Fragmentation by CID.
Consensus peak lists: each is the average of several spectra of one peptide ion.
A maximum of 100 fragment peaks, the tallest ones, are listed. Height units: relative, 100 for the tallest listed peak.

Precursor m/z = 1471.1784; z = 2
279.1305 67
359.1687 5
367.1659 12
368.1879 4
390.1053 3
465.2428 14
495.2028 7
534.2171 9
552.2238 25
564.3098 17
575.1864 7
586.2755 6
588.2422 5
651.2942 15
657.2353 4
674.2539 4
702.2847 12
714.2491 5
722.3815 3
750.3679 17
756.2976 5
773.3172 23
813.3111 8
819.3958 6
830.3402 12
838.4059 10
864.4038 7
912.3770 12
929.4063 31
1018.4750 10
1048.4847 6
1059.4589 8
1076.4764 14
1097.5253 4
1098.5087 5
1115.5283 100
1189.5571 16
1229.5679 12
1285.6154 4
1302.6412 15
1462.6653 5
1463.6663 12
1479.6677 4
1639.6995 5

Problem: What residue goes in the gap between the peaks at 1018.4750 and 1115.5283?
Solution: The peaks are 97.0533 apart, matching proline (P) with residue mass 97.0528.

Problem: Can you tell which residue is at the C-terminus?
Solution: Tyrosine (Y).

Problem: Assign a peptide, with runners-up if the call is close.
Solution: VVC[Carbamidomethyl]DNNAGVFIIC[Carbamidomethyl]SYNPPGNVVGESPY
Reliability: 99%

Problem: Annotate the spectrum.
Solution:
279.1305,y2
359.1687,b3
368.1879,PGNV internal
390.1053,C[Carbamidomethyl]DN internal
465.2428,PPGNV internal
495.2028,y4
534.2171,y5-H2O
552.2238,y5
564.3098,PPGNVV internal
588.2422,b5
651.2942,y6
702.2847,b6
750.3679,y7
756.2976,b7-NH3
773.3172,b7
813.3111,b8-NH3
830.3402,b8
864.4038,y8
912.3770,b9-NH3
929.4063,b9
1018.4750,y10
1048.4847,a10
1059.4589,b10-NH3
1076.4764,b10
1097.5253,y11-H2O
1098.5087,y11-NH3
1115.5283,y11
1189.5571,b11
1229.5679,y12
1285.6154,b12-NH3
1302.6412,b12
1462.6653,b13
1479.6677,y14
1639.6995,y15

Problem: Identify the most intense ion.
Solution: For m/z 1115.5283, the assignment is y11: the last 11 residues (PPGNVVGESPY), charge 1+.

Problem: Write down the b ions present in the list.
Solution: b3, b5, b6, b7, b8, b9, b10, b11, b12 and b13.

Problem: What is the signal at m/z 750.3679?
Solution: At m/z 750.3679 the ion is y7, which denotes the last 7 residues (VVGESPY), charge 1+.